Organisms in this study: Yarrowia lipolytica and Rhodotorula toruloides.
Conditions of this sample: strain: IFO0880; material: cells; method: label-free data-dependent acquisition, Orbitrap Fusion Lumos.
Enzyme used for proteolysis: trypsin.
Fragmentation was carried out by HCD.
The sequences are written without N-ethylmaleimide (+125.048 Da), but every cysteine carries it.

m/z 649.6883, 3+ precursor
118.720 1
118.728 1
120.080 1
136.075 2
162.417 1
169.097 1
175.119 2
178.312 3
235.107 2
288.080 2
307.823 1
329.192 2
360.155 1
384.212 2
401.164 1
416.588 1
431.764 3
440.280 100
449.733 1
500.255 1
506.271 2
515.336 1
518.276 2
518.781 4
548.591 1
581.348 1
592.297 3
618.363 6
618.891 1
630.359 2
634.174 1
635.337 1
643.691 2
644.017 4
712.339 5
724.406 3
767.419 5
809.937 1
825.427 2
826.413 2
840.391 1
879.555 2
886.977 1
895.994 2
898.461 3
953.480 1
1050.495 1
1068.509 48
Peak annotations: [(440.280, "y8 2+"), (1068.509, "b10"), (618.363, "y11 2+"), (712.339, "b7"), (644.017, "prec-NH3 3+"), (431.764, "y8-NH3 2+"), (724.406, "y13 2+"), (329.192, "y3"), (879.555, "y8"), (175.119, "y1"), (643.691, "prec-H2O 3+"), (809.937, "b15 2+"), (169.097, "internal PA"), (840.391, "b8"), (1050.495, "b10-H2O"), (500.255, "b5"), (581.348, "y5-NH3"), (886.977, "b17 2+"), (953.480, "b9")]
Peptide call: GATNRPDQIDPALLRPGR (confidence 0.90)
Elemental formula: C82H139N29O26 | Explained intensity: 78% | Bonds covered: 7 of 17 | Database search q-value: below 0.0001 | Measured neutral mass: 1946.043 Da